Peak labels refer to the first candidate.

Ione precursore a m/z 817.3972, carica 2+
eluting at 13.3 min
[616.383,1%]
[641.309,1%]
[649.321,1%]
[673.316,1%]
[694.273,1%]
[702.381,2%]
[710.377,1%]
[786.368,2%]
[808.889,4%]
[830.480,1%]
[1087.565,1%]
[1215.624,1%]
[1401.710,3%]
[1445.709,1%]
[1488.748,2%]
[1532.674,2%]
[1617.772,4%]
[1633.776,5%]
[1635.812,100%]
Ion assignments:
- 1087.565: y9
- 1215.624: y10 +Q
- 1445.709: y12 +ET
- 808.889: prec-NH3++
Call: TSETQEQDVEIVQK
Assignment confidence: weak

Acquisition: The origin of the sample is Sus scrofa domesticus. The proteins were cleaved with trypsin. Spectrometer: timsTOF HT.